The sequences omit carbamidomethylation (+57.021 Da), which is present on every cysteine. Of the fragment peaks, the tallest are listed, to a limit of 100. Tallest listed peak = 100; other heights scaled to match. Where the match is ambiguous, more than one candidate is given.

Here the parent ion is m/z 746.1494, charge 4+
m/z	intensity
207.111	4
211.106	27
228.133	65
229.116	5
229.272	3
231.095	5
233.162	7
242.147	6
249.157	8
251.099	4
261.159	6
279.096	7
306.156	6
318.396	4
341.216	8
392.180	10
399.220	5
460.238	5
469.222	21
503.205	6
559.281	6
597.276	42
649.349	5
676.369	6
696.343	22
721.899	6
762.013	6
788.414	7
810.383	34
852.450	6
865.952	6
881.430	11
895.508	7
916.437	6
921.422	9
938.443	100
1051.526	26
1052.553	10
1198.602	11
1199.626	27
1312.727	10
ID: VQLYDLGLQIHKDFLFLGANVQYMR 99%
Modified residues: none | Error: +1.7 ppm | Explained intensity: 76% | Cleavages seen: 12 of 24 | Protein: Lipopolysaccharide-binding protein (LBP, P18428) | Location: 456-480 | Organism: Homo sapiens | Order not fixed by the main ion series: V1-Q2, Y4-D5, L6-L15, M24-R25
Marked peaks:
- 211.106: b(2)-17
- 228.133: b(2)
- 229.116: internal DL
- 233.162: internal FL-28
- 242.147: internal QL
- 251.099: internal YD-28
- 261.159: internal FL
- 279.096: internal YD
- 306.156: y(2)
- 341.216: b(3)
- 392.180: internal LYD
- 399.220: internal DLGL
- 469.222: y(3)
- 597.276: y(4)
- 696.343: y(5)
- 788.414: y(20)^3
- 810.383: y(6)
- 881.430: y(7)
- 921.422: y(8)-17
- 938.443: y(8)
- 1051.526: y(9)
- 1198.602: y(10)

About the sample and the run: Source organism: Homo sapiens. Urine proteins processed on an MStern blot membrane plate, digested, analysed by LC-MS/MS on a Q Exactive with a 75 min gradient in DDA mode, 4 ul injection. Proteolytic enzyme: trypsin. Spectra were acquired by HCD fragmentation.